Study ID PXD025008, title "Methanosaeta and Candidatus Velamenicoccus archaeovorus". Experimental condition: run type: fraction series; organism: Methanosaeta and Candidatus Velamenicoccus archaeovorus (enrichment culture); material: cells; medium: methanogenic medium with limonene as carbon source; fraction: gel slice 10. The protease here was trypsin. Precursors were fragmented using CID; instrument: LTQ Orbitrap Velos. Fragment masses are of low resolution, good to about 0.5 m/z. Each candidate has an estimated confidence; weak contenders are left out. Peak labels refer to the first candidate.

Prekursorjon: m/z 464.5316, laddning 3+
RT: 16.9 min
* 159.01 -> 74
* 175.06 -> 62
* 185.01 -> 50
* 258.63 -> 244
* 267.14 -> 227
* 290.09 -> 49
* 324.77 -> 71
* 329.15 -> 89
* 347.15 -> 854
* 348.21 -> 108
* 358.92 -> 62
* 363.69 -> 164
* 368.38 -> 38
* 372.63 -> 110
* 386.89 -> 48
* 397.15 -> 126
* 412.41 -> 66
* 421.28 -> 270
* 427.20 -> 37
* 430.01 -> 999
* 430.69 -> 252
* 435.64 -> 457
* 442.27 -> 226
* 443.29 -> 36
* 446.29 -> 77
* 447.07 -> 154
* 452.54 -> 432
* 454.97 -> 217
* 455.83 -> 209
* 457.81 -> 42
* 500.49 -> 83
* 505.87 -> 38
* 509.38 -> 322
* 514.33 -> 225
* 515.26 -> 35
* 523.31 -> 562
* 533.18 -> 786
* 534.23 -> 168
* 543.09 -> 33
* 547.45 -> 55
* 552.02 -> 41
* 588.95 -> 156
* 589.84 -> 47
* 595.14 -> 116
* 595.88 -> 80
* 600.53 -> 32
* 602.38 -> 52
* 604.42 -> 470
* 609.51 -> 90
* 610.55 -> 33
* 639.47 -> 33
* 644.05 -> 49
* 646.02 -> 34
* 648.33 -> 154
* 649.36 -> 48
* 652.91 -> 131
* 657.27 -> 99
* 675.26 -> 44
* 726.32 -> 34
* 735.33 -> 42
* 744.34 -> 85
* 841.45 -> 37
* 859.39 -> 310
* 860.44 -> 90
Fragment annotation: {"175.06": "y(1)", "290.09": "y(2)", "347.15": "y(3)", "533.18": "y(4)", "267.14": "y(4)++", "648.33": "y(5)", "735.33": "y(6)", "368.38": "y(6)++", "547.45": "y(9)++", "604.42": "y(10)++", "652.91": "y(11)++", "435.64": "y(11)+++", "185.01": "b(2)", "427.20": "b(4)", "657.27": "b(6)", "744.34": "b(7)", "372.63": "b(7)++", "859.39": "b(8)", "430.01": "b(8)++", "523.31": "b(9)++", "552.02": "b(10)++", "609.51": "b(11)++", "726.32": "b(7)-H2O", "363.69": "b(7)-H2O++", "421.28": "b(8)-H2O++", "329.15": "b(6)++ or y(3)-H2O", "514.33": "b(9)-H2O++ or a(5)", "159.01": "imm(W)", "534.23": "y(4) M+1", "649.36": "y(5) M+1", "860.44": "b(8) M+1"}
Rank 1: SPNKDDSDWGDR - confident
Modifications: none
Molecular formula: C56H82N18O24
Cleavages seen: 10 of 11
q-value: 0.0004
Precursor neutral mass: 1390.573 Da
Stretches of unproven order: none